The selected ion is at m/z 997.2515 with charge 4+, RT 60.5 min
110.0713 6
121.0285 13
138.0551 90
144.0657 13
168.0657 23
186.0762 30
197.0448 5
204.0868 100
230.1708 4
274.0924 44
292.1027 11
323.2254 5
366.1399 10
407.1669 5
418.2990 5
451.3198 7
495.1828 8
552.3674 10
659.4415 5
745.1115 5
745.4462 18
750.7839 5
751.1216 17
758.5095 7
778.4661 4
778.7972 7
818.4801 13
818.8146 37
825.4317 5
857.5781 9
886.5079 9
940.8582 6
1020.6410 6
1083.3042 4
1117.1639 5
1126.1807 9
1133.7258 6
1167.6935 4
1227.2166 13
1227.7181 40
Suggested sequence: (+304.21)-LLQVVYLHSNNITK(+304.21), glycosylated (about 1736 Da of glycan, composition uncertain) [90%]
Precursor neutral mass: 3984.977 Da
Ion assignments:
- imm(H), 110.07
- HexNAc fragment oxonium, 138.06
- HexNAc fragment oxonium, 144.07
- HexNAc-2H2O oxonium, 168.07
- HexNAc-H2O oxonium, 186.08
- HexNAc oxonium, 204.09
- NeuAc-H2O oxonium, 274.09
- NeuAc oxonium, 292.10
- HexHexNAc oxonium, 366.14
- b1+, 418.30
- y1+, 451.32
- y2+, 552.37
- b3+, 659.44
- Y0+++, 750.78
- b4+, 758.51
- Y1+++, 818.48
- b5+, 857.58
- b6+, 1020.64
- b7+, 1133.73
- Y1++, 1227.22

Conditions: The sample was prepared from Homo sapiens. Experimental condition: material: aortic valve leaflet; extract: guanidine HCl extract, glycopeptide enriched (HILIC-Z); multiplexed groups: control valve, noncalcified and calcified regions of diseased valve, pooled reference. The protease used was trypsin. Mass spectrometer Orbitrap Ascend, fragmentation HCD.